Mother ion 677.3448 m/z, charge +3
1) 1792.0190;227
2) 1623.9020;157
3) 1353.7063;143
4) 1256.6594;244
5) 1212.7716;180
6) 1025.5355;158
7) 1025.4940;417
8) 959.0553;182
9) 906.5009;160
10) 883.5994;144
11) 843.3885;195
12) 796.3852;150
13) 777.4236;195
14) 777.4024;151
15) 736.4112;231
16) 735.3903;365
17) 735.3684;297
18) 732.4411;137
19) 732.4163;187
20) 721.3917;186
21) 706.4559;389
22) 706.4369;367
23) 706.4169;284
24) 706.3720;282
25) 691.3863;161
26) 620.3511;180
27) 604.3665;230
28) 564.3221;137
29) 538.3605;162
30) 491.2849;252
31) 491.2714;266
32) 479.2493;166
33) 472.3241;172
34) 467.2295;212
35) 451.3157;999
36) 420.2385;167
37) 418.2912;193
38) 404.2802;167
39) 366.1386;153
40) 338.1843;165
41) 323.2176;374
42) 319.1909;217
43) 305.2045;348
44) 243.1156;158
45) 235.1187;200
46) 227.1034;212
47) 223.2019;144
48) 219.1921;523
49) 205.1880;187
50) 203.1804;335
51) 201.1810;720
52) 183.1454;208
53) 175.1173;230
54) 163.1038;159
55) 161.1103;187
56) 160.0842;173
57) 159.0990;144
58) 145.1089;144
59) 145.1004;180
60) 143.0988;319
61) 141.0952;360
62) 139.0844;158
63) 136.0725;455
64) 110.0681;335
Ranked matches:
1. (itraq8)-GELQC(cam)IGATTLDEYR [90%]
Mods: an iTRAQ 8-plex tag on the N-terminus and carbamidomethylation on C5
Precursor mass error: +1.6 ppm
Explained intensity: 12%
Cleavages seen: 8 of 14
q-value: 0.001
Neutral mass: 2029.013 Da
Stretches of unproven order: G1-E2, C5-I6, G7-T9, T10-D12
Ion assignments:
175.12  y1
338.18  y2
467.23  y3
491.27  b2
604.37  b3
732.42  b4
796.39  y6
1025.49  y9

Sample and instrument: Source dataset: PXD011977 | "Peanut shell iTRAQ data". The sample was prepared from Arachis hypogaea. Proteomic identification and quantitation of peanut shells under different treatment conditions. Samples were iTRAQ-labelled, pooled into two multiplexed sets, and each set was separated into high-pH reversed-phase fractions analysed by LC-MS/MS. Sample conditions: run type: fraction series; material: shell; extract: high-pH reversed-phase peptide fraction; itraq channels: mixed treatment conditions. Proteolysis was carried out with trypsin. The spectra were recorded on TripleTOF 5600.